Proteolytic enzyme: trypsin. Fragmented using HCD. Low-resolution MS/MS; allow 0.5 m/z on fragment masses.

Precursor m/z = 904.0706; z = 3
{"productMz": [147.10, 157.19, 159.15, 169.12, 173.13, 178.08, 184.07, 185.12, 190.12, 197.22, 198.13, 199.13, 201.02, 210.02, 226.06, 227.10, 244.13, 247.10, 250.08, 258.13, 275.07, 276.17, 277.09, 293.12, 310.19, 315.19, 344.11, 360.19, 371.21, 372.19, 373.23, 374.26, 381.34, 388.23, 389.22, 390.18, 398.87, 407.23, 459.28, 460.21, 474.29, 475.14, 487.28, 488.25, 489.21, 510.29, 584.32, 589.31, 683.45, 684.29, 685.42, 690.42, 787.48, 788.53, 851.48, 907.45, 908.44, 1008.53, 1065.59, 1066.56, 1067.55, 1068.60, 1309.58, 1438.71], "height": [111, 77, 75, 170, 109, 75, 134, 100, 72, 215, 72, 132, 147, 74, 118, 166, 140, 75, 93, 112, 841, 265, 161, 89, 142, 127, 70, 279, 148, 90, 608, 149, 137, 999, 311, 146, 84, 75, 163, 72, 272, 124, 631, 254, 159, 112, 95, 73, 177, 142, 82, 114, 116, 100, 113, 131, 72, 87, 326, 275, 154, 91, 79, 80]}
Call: [Carbamidomethyl]-C[Carbamidomethyl]GLVPVLAENYENEGTGC[Carbamidomethyl]TDTPEK
Estimated probability: 75%
Precursor neutral mass: 2709.190 Da
Annotated peaks:
b3 388.23
b2 275.07
b4 487.28
y3 373.23
y10 1065.59
b3 isotope 389.22
a3 360.19
y10 isotope 1066.56
y4 474.29
y2 276.17
b4 isotope 488.25
b6 683.45
a4 459.28
y3 isotope 374.26
b4++ 244.13
y8 907.45
y6 690.42
y2-H2O or b2-NH3 258.13
y1 147.10
b5 584.32
y9 1008.53
b7++ 398.87
a2 247.10
y5 589.31
a1 190.12
y8 isotope 908.44